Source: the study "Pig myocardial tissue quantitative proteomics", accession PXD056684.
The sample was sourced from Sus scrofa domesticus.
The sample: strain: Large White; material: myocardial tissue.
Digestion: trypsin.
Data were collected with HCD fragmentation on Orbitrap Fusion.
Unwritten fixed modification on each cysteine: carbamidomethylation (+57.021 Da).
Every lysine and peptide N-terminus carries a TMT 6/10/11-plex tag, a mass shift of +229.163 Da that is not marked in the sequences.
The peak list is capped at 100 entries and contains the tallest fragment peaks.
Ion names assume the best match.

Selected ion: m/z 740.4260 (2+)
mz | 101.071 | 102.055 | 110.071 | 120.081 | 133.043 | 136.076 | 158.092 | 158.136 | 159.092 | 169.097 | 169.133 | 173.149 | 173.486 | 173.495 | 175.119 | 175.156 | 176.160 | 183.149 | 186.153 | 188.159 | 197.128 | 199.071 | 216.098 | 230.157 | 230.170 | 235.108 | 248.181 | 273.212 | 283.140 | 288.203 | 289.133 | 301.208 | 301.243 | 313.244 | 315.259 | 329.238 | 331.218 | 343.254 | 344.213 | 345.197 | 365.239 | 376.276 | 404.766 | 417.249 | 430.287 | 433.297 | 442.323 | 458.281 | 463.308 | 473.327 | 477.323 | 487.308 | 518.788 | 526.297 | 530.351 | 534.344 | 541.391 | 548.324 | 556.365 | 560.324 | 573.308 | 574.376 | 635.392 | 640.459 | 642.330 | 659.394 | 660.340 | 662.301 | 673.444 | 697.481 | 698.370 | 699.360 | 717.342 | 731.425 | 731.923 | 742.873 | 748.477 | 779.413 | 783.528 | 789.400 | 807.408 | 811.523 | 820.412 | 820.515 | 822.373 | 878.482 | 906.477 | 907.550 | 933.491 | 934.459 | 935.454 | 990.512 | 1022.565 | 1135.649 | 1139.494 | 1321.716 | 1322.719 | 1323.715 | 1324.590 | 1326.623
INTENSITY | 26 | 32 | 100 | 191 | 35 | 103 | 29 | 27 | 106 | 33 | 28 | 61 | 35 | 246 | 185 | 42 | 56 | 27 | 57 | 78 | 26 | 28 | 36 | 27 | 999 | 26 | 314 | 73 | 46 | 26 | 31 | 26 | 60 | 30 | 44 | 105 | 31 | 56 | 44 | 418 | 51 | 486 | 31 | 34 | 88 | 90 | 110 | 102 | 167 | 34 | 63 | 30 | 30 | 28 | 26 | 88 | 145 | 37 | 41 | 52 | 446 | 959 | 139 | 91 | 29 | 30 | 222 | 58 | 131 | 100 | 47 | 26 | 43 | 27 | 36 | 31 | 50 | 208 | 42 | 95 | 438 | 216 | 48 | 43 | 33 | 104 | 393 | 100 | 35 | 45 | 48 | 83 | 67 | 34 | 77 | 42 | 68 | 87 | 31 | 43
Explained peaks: 230.170 is cleaved tag | 574.376 is y3 | 376.276 is y1 | 573.308 is b3 | 807.408 is b5 | 345.197 is b1 | 906.477 is b6 | 660.340 is b4 | 779.413 is a5 | 120.081 is Imm-F | 673.444 is y4 | 878.482 is a6 | 458.281 is b2 | 907.550 is y6 | 789.400 is b5-H2O | 430.287 is a2 | 1022.565 is y7 | 477.323 is y2 | 820.515 is y5 | 556.365 is y3-H2O | 731.923 is precursor-H2O++ M+1 | 1135.649 is y8 | 642.330 is b4-H2O | 169.133 is internal-VP-CO | 731.425 is precursor-H2O++ | 197.128 is internal-VP | 235.108 is internal-SF
Putative IDs:
  DIDSFVPTK (confidence 99%)
Mods: only the fixed ones
Molecular formula: C62[13C]8H112N12[15N]2O20
Calculated monoisotopic mass: 1478.8386 Da
Mass error: -0.8 ppm
Cleavages seen: 8 of 8
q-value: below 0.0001
Order not fixed by the main ion series: none
Probably mixed in: VIVVGNPANTNCLTASK, charge 3, m/z 739.42; its peaks: 442.323 is b2 | 463.308 is y2 | 534.344 is y3 | 541.391 is b3 | 635.392 is y4 | 640.459 is b4 | 697.481 is b5 | 748.477 is y5 | 811.523 is b6